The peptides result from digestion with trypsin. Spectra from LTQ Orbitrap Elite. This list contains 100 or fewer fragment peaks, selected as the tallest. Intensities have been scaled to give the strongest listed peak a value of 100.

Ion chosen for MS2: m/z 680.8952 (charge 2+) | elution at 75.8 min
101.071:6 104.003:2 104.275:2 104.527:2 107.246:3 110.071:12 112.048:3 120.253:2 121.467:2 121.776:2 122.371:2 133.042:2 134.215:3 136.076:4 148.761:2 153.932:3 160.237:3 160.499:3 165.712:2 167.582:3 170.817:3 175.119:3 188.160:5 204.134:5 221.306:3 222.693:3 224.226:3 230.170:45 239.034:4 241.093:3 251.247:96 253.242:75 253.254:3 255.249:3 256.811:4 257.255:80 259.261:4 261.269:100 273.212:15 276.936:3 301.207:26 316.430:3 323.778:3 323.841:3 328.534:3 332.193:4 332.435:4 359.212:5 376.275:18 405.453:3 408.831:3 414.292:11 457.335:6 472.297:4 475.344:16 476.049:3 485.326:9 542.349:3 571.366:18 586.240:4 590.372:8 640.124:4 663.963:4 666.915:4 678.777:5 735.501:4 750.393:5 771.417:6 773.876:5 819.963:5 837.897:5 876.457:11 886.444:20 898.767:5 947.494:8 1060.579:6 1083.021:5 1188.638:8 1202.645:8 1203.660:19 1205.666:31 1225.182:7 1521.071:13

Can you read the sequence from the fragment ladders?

The neutral mass of the precursor (m/z 680.8952, 2+) is 1359.776 Da.

The y ladder begins at 19.018 (water plus a proton) and is read from the C-terminus:
y1 376.275: +357.257 = K(+229.16)
y2 475.344: +99.069 = V
y3 590.372: +115.028 = D
y? 876.457: +286.085 = a gap, not read here
y? 947.494: +71.037 = A
y? 1060.579: +113.085 = L/I
Subtracting the last y ion from MH+: 300.20 = A with the terminal +229.16

Reading the b ions from the N-terminus, with a proton (1.007) as the start:
b1 301.207: +300.200 = A with the terminal +229.16
b2 414.292: +113.085 = L/I
b3 485.326: +71.034 = A
b4 542.349: +57.023 = G
b6 771.417: +229.068 = a gap consistent with D + N
b7 886.444: +115.027 = D
Gap from the last b ion to MH+ - H2O: 456.33 = a gap consistent with K(+229.16) + V

Putting the steps together: (+229.16)-ALAG[229.068 Da]DVK(+229.16). This is not a full sequence. Read L as L or I.

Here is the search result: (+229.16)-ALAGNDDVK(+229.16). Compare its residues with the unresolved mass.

ND accounts for the 229.068 gap (calc. 229.070).
Its calculated mass is 1359.776 Da, and the precursor gives 1359.776.

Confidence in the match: 99%
Fragment ions: {"whole tag": 230.17, "b(1)": 301.21, "b(7)": 886.44, "y(1)": 376.28, "y(2)": 475.34, "a(1)": 273.21, "y(6)": 876.46, "b(2)": 414.29, "b(3)": 485.33, "y(7)": 947.49, "y(3)": 590.37, "a(3)": 457.34, "y(8)": 1060.58, "b(6)": 771.42, "b(4)": 542.35}